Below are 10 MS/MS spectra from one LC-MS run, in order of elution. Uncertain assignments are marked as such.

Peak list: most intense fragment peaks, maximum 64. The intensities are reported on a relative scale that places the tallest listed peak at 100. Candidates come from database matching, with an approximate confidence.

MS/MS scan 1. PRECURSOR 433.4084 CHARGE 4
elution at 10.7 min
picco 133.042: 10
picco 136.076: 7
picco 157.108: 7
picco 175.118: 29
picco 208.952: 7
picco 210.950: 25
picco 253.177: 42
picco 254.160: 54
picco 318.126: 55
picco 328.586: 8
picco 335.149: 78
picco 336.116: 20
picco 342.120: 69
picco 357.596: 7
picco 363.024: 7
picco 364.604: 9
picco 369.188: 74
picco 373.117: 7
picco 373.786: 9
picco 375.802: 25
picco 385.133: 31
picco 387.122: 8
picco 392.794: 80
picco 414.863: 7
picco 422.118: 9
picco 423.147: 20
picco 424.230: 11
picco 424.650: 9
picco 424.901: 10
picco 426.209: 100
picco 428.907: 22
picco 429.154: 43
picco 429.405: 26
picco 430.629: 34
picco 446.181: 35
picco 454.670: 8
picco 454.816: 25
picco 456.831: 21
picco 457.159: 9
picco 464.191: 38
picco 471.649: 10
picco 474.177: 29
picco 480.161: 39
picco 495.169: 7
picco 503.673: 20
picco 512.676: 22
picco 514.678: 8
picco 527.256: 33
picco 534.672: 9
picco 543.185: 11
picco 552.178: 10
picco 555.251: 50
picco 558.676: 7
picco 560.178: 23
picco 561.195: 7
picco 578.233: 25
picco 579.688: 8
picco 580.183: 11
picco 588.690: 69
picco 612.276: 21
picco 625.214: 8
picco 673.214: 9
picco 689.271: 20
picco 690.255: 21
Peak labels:
- y(1), 175.118
- y(2), 335.149
- y(3), 464.191
- y(4), 578.233
- y(5)++, 373.117
- y(6)++, 430.629
- y(7)++, 480.161
- y(8)++, 560.178
- y(9)++, 588.690
- b(2), 254.160
- b(3), 369.188
- b(4), 426.209
- b(5), 555.251
- b(6), 612.276
- y(1)-H2O, 157.108
- y(2)-NH3, 318.126
- y(3)-H2O, 446.181
- y(5)-NH3++, 364.604
- y(6)-NH3++, 422.118
- y(7)-NH3++, 471.649
- y(9)-H2O++, 579.688
- y(11)-NH3++, 673.214
- b(11)-H2O++, 625.214
- a(5), 527.256
- precursor-H2O++++, 428.907
- precursor-NH3++++, 429.154
- imm(C(cam)), 133.042
- precursor-NH3++++ isotope, 429.405
Proposed peptide: RPDGEGC[Carbamidomethyl]VDENEC[Carbamidomethyl]R with a calcium ion in place of two protons (+37.947 Da); the site is not settled, very likely, 90%

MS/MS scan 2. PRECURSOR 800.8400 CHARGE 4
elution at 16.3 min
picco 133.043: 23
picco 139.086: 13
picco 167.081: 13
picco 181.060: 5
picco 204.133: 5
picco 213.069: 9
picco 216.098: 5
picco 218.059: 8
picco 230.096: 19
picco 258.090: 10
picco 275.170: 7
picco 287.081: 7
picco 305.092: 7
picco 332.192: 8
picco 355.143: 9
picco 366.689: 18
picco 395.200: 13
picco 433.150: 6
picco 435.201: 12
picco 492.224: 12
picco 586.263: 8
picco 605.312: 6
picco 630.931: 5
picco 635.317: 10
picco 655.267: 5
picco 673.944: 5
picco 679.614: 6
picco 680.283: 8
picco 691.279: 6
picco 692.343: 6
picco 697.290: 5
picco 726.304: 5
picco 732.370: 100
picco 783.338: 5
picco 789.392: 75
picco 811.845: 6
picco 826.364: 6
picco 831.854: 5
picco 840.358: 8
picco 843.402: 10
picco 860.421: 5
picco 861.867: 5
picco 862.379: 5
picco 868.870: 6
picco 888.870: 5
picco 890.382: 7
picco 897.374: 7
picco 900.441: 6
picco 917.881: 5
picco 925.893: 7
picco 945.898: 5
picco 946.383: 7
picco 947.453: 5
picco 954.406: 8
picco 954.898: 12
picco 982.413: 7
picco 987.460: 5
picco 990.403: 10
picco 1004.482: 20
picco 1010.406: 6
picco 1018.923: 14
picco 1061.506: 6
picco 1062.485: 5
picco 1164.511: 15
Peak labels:
- y(3), 275.170
- y(4), 435.201
- y(6), 635.317
- y(7), 732.370
- y(7)++, 366.689
- y(8), 860.421
- y(9), 947.453
- y(10), 1004.482
- y(11), 1164.511
- b(2), 258.090
- b(3), 355.143
- b(8), 982.413
- b(12)++, 726.304
- b(14)++, 840.358
- b(15)++, 897.374
- b(16)++, 954.406
- b(17)++, 1018.923
- b(17)+++, 679.614
- y(8)-NH3, 843.402
- y(10)-NH3, 987.460
- y(17)-H2O++, 946.383
- b(15)-NH3++, 888.870
- b(17)-NH3++, 1010.406
- a(1), 133.043
- a(2), 230.096
- internal-SQ, 216.098
- internal-C[Carbamidomethyl]G, 218.059
- internal-C[Carbamidomethyl]GS-H2O, 287.081
- internal-C[Carbamidomethyl]GS, 305.092
- internal-C[Carbamidomethyl]GSQ, 433.150
- internal-PSLC[Carbamidomethyl]GA, 586.263
Proposed peptide: C[Carbamidomethyl]PPGFTQH[Carbamidomethyl]HTAC[Carbamidomethyl]IDNNEC[Carbamidomethyl]GSQPSLC[Carbamidomethyl]GAK, long shot, 35%; [Carbamidomethyl]-C[Carbamidomethyl]PPGFTQHHTAC[Carbamidomethyl]IDNNEC[Carbamidomethyl]GSQPSLC[Carbamidomethyl]GAK, long shot, 15%; C[Carbamidomethyl]PPGFTQHH[Carbamidomethyl]TAC[Carbamidomethyl]IDNNEC[Carbamidomethyl]GSQPSLC[Carbamidomethyl]GAK, long shot, 15%
Same sequence; the site is what is uncertain.

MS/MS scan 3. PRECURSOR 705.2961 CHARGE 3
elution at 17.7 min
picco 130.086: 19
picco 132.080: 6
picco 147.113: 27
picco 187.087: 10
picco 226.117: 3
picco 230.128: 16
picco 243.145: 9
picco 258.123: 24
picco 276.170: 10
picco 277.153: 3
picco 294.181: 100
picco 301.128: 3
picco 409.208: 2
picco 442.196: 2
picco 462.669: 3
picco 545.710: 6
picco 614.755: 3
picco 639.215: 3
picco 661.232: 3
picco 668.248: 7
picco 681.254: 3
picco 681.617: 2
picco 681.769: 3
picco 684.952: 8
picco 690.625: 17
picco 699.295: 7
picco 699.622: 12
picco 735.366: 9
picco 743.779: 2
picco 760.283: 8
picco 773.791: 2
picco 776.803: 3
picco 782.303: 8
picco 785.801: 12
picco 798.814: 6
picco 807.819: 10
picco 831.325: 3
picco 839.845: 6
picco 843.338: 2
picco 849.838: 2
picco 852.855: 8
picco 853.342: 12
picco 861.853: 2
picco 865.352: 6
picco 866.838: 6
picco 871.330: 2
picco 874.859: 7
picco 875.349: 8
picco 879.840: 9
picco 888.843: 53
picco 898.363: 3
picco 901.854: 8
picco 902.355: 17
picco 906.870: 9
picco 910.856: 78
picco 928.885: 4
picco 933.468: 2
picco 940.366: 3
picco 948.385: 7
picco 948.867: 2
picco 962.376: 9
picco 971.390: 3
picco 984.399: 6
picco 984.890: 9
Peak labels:
- y(1), 147.113
- y(2), 294.181
- y(3), 409.208
- y(7), 735.366
- y(9), 933.468
- y(14)++, 807.819
- y(16)++, 928.885
- y(17)+++, 681.617
- b(2), 258.123
- b(7)++, 462.669
- b(15)++, 853.342
- b(16)++, 910.856
- b(17)++, 984.399
- y(1)-NH3, 130.086
- y(2)-H2O, 276.170
- y(2)-NH3, 277.153
- y(14)-H2O++, 798.814
- b(11)-H2O++, 681.254
- b(16)-H2O++, 901.854
- a(2), 230.128
- precursor-H2O+++, 699.295
- precursor-NH3+++, 699.622
- internal-NK, 243.145
- internal-WN, 301.128
- internal-PGTAD, 442.196
- b(16)-H2O++ isotope, 902.355
Proposed peptide: AWNKPC[Carbamidomethyl]EPC[Carbamidomethyl]PTPGTADFK with a calcium ion in place of two protons (+37.947 Da) (unlocalised), toss-up, 40%

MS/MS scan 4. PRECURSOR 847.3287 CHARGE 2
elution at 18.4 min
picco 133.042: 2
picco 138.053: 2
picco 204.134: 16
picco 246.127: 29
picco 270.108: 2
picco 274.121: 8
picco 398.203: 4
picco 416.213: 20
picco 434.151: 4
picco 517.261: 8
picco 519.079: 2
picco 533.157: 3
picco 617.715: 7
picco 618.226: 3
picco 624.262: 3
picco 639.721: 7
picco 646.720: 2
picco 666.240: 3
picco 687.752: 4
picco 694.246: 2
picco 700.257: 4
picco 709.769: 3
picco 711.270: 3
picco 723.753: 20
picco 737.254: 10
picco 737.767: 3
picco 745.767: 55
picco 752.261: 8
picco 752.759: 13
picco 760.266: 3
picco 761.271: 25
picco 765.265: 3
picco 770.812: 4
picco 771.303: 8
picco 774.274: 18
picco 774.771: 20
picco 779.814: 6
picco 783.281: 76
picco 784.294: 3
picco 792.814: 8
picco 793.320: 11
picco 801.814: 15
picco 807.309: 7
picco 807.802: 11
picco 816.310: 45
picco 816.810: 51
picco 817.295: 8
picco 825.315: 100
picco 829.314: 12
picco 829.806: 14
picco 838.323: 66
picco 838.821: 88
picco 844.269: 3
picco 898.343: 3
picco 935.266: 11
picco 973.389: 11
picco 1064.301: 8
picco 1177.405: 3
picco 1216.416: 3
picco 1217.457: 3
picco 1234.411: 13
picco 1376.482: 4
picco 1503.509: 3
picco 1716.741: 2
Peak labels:
- y(2), 204.134
- y(4), 416.213
- y(5), 517.261
- b(2), 274.121
- b(3), 434.151
- b(7), 935.266
- b(8), 1064.301
- b(9), 1177.405
- y(4)-H2O, 398.203
- a(1), 133.042
- a(2), 246.127
- precursor-H2O++, 838.323
- precursor-NH3++, 838.821
- internal-PDG, 270.108
Proposed peptide: C[Carbamidomethyl]LC[Carbamidomethyl]NEGYELTPDGK with a calcium ion in place of two protons (+37.947 Da) (unlocalised), likely, 65%

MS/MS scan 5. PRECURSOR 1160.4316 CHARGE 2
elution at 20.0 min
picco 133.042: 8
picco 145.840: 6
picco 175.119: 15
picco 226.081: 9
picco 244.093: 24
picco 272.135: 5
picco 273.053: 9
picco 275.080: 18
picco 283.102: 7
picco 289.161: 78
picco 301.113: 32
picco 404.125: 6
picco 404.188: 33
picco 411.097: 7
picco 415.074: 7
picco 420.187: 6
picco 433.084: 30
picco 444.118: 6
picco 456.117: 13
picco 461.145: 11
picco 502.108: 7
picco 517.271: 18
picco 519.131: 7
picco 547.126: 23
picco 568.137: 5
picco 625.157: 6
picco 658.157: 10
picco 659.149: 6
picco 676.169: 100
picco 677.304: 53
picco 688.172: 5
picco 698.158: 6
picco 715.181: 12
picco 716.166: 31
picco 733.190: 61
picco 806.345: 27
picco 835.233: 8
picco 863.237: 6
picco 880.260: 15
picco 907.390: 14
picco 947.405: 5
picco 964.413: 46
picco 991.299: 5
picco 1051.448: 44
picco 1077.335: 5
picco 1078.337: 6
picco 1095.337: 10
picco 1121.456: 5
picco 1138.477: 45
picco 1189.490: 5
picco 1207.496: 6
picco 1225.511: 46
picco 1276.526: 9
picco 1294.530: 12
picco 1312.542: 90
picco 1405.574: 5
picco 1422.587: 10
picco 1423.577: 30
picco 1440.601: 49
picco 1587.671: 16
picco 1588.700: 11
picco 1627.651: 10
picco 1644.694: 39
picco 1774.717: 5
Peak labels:
- y(1), 175.119
- y(2), 289.161
- y(3), 404.188
- y(4), 517.271
- y(5), 677.304
- y(6), 806.345
- y(7), 907.390
- y(8), 964.413
- y(9), 1051.448
- y(10), 1138.477
- y(11), 1225.511
- y(12), 1312.542
- y(13), 1440.601
- y(14), 1587.671
- y(15), 1644.694
- b(2), 273.053
- b(3), 433.084
- b(4), 547.126
- b(5), 676.169
- b(6), 733.190
- b(7), 880.260
- y(2)-NH3, 272.135
- y(10)-NH3, 1121.456
- y(11)-H2O, 1207.496
- y(12)-H2O, 1294.530
- y(13)-H2O, 1422.587
- y(13)-NH3, 1423.577
- y(15)-NH3, 1627.651
- b(3)-H2O, 415.074
- b(5)-H2O, 658.157
- b(5)-NH3, 659.149
- b(6)-H2O, 715.181
- b(6)-NH3, 716.166
- b(7)-NH3, 863.237
- b(8)-NH3, 991.299
- b(9)-H2O, 1077.335
- a(4), 519.131
- internal-NE-H2O, 226.081
- internal-NE, 244.093
- internal-C[Carbamidomethyl]N, 275.080
- internal-NEG-H2O, 283.102
- internal-NEG, 301.113
- internal-EC[Carbamidomethyl]N, 404.125
- internal-GFQS, 420.187
- internal-C[Carbamidomethyl]NEG, 461.145
- imm(C(cam)), 133.042
- b(9)-H2O isotope, 1078.337
Proposed peptide: C[Pyro-carbamidomethyl]EC[Carbamidomethyl]NEGFQSSSSGTEC[Carbamidomethyl]LDNR, likely, 75%

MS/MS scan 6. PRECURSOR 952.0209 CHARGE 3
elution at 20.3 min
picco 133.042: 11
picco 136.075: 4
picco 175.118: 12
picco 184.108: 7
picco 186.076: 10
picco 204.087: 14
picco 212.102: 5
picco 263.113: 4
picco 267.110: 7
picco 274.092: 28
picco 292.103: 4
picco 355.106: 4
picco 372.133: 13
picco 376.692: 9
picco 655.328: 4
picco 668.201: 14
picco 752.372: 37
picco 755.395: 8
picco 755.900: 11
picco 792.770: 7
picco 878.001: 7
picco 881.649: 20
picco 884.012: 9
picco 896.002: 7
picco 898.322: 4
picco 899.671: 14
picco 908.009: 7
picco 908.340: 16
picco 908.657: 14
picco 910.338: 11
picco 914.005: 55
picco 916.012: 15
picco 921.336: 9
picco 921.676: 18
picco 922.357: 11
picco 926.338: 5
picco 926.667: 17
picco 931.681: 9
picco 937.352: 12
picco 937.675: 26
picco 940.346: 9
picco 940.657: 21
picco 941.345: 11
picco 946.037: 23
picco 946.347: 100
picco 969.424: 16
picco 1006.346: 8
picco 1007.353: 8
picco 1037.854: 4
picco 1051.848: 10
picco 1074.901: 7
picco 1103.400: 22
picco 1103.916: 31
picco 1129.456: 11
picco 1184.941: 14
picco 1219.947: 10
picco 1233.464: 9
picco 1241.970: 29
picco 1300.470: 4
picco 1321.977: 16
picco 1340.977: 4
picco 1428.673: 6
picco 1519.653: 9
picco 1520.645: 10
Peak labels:
- y(1), 175.118
- y(5), 655.328
- y(6), 752.372
- y(6)++, 376.692
- y(8), 969.424
- y(9), 1129.456
- y(13), 1519.653
- y(18)++, 1074.901
- y(19)++, 1103.400
- y(20)++, 1184.941
- y(21)++, 1241.970
- y(22)++, 1321.977
- y(23)+++, 914.005
- b(2), 212.102
- b(3), 372.133
- y(21)-NH3++, 1233.464
- b(3)-NH3, 355.106
- a(2), 184.108
- precursor-NH3+++, 946.347
- imm(C(cam)), 133.042
- imm(Y), 136.075
- y(13) isotope, 1520.645
Proposed peptide: NPC[Carbamidomethyl]NYGC[Carbamidomethyl]SNTEGGYLC[Carbamidomethyl]GC[Carbamidomethyl]PPGYYR and a potassium ion in place of a proton (+37.956 Da), position not fixed by the fragments, toss-up, 40%

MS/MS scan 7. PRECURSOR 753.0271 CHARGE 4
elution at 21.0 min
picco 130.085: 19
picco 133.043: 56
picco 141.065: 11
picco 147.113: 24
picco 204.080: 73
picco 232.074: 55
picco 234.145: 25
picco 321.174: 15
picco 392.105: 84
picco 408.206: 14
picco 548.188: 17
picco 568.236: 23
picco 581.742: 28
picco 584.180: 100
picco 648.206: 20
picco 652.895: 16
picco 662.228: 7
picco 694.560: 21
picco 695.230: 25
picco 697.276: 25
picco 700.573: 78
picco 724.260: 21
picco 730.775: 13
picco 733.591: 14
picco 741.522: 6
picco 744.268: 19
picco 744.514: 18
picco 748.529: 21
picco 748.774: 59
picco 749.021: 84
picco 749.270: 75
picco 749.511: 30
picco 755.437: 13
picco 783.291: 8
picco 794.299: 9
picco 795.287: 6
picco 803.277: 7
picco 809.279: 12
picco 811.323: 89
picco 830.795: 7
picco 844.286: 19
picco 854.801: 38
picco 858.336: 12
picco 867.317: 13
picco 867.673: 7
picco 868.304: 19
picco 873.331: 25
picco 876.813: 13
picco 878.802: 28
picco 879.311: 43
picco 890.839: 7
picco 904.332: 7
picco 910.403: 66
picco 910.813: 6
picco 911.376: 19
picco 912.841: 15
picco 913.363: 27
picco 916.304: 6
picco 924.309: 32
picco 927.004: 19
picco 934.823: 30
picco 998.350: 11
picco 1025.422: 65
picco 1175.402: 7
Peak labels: -
Proposed peptide: none found

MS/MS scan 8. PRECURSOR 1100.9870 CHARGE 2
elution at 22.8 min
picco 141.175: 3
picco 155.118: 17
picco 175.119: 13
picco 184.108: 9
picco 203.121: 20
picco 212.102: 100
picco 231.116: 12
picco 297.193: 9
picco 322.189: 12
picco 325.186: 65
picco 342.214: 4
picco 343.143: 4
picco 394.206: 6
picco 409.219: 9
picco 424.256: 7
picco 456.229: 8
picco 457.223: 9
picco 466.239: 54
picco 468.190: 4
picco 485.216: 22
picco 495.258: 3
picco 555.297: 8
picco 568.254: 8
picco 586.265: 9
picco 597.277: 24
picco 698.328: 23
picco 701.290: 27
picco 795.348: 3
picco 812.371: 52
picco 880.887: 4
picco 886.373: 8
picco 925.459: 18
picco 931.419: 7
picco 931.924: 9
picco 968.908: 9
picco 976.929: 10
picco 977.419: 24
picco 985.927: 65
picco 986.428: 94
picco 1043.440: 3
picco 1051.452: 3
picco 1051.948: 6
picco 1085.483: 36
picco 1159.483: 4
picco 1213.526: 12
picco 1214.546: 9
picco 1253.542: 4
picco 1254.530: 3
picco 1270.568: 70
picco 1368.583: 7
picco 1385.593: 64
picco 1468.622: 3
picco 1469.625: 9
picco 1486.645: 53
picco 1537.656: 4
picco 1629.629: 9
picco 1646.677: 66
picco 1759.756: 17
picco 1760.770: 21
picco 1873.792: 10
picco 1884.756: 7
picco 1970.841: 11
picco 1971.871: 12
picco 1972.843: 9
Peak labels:
- y(1), 175.119
- y(2), 322.189
- y(3), 409.219
- y(4), 466.239
- y(5), 597.277
- y(6), 698.328
- y(7), 812.371
- y(8), 925.459
- y(9), 1085.483
- y(10), 1213.526
- y(11), 1270.568
- y(12), 1385.593
- y(13), 1486.645
- y(14), 1646.677
- y(15), 1759.756
- y(16), 1873.792
- y(17), 1970.841
- y(17)++, 985.927
- y(18)++, 1051.452
- b(2), 231.116
- b(5), 555.297
- y(7)-NH3, 795.348
- y(11)-NH3, 1253.542
- y(12)-NH3, 1368.583
- y(13)-H2O, 1468.622
- y(13)-NH3, 1469.625
- y(14)-NH3, 1629.629
- y(17)-H2O++, 976.929
- y(17)-NH3++, 977.419
- a(2), 203.121
- internal-PN-CO, 184.108
- internal-PN, 212.102
- internal-PNL, 325.186
- internal-MPN, 343.143
- internal-MPNL, 456.229
- internal-PNLC[Carbamidomethyl], 485.216
- internal-PNLC[Carbamidomethyl]T, 586.265
- internal-PNLC[Carbamidomethyl]TN[Deamidated], 701.290
- y(17)++ isotope, 986.428
- y(18)++ isotope, 1051.948
- y(15) isotope, 1760.770
Proposed peptide: VMPNLC[Carbamidomethyl]TN[Deamidated]GQC[Carbamidomethyl]INTMGSFR, near certain, 99%
Theoretical neutral mass: 2199.9534 Da
Explained intensity: 87%
Backbone bonds with an ion: 18 of 18
Stretches of unproven order: none

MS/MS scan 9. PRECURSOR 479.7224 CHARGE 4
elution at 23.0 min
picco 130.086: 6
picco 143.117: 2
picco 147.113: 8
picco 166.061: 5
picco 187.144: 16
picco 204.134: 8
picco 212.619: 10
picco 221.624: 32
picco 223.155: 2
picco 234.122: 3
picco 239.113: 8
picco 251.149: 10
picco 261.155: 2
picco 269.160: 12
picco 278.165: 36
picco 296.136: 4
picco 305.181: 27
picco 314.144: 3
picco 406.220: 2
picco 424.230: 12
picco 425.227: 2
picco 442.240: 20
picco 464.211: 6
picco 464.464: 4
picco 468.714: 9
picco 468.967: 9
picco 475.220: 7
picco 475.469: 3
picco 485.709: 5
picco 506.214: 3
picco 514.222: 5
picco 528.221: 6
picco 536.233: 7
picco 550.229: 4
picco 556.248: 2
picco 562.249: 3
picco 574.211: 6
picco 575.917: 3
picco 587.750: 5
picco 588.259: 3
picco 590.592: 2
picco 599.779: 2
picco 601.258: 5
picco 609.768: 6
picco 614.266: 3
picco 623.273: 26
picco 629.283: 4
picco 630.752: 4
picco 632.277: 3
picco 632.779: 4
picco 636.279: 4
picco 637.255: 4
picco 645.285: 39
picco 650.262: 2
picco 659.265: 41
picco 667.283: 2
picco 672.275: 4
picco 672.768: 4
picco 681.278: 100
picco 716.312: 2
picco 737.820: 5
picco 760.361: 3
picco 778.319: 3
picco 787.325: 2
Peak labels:
- y(1), 147.113
- y(2), 204.134
- y(3), 305.181
- y(4), 442.240
- y(4)++, 221.624
- y(5)++, 278.165
- y(11)++, 629.283
- y(1)-NH3, 130.086
- y(4)-H2O, 424.230
- y(4)-H2O++, 212.619
- y(5)-H2O++, 269.160
- b(5)-H2O, 528.221
- a(2), 187.144
- precursor-H2O++++, 475.220
- precursor-NH3++++, 475.469
- internal-HTG, 296.136
Proposed peptide: TIC[Carbamidomethyl]GNIPGFTFDIHTGK with a calcium ion in place of two protons (+37.947 Da) (unlocalised), toss-up, 40%

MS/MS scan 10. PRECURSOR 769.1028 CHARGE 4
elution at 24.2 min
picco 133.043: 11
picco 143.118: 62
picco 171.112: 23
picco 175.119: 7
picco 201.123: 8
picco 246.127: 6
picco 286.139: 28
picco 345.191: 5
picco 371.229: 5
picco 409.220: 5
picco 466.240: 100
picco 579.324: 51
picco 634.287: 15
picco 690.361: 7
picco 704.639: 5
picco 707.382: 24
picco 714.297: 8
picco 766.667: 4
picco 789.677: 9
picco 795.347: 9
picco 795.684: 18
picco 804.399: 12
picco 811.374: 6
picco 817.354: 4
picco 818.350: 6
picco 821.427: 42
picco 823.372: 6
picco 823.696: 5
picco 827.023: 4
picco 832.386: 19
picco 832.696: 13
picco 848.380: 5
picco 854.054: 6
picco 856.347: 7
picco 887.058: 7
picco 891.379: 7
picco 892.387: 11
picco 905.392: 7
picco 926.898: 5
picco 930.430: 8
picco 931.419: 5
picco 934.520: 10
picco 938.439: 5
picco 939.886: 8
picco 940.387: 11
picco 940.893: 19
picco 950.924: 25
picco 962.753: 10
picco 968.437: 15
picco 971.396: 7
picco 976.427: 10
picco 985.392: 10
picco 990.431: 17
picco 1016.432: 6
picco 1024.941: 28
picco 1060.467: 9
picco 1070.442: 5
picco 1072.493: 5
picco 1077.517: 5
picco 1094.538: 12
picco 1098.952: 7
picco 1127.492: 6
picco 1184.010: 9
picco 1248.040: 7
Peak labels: -
Proposed peptide: unassigned

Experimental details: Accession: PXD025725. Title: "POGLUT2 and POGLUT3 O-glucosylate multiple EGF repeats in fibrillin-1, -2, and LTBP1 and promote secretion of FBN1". Material from Homo sapiens was analysed. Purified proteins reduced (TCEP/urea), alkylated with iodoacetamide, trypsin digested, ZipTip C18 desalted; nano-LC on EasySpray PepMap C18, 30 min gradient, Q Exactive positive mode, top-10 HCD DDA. Recorded for this sample: strain: HEK293T; material: recombinant protein purified from conditioned medium; genotype: wild type; protein: FBN2 C-terminal fragment. Digestion: trypsin. Mass spectrometer Q Exactive, fragmentation HCD.